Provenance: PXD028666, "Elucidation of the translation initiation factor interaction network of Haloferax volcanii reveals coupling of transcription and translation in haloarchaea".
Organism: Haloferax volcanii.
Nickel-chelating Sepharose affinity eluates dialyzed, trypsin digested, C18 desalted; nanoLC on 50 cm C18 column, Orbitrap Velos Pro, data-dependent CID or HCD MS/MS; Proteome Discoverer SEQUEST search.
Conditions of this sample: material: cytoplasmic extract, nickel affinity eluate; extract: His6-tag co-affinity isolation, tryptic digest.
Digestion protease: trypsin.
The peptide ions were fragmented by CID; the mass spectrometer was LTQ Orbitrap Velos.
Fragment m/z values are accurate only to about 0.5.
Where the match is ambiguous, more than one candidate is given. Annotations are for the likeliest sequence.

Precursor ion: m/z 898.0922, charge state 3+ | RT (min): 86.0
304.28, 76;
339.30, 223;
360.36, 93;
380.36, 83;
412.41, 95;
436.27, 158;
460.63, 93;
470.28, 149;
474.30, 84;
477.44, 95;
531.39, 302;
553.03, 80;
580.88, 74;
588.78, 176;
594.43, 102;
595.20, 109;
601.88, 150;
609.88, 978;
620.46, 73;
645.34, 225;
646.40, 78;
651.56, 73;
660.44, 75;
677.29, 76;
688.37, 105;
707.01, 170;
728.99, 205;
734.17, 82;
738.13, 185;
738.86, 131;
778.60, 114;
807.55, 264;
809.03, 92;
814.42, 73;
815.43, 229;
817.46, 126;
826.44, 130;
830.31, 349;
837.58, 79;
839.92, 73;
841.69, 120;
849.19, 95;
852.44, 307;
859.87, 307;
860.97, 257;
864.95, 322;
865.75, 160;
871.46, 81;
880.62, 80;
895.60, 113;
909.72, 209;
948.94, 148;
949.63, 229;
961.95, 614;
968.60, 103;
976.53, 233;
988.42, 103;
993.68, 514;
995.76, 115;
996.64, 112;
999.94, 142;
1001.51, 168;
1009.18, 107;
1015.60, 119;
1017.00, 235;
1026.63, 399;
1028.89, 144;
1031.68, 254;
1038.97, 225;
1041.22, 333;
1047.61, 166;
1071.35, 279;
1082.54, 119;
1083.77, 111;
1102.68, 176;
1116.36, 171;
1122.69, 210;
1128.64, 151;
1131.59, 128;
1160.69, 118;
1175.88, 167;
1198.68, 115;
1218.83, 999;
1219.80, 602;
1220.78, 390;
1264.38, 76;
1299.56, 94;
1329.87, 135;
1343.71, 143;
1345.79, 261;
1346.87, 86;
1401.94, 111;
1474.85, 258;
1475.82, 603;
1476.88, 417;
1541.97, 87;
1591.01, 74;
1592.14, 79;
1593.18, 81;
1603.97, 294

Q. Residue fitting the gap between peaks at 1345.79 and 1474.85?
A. gap=129.06; residue=glutamate (E); residue mass=129.04

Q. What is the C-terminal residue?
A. That is arginine (R).

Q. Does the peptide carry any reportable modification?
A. No, none.

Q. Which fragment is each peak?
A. y2 +ER = 304.28; y5 +AGV = 531.39; y7 +FE = 807.55; y9 +VS = 993.68; y11 +PQ = 1218.83; y11 2+ = 609.88; y14 +GWE = 1591.01; y20 2+ = 1128.64; b10 = 1102.68; b12 +GW = 1345.79; b13 +E = 1474.85; b13 2+ = 738.13; y15-H2O 2+ = 837.58; b13-H2O 2+ = 728.99; b15-H2O 2+ = 841.69; y11 isotope = 1219.80; b12 isotope = 1346.87; y14 isotope = 1592.14

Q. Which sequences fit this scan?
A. ADYSKIHDATGWEPQVSFEAGVER (confident)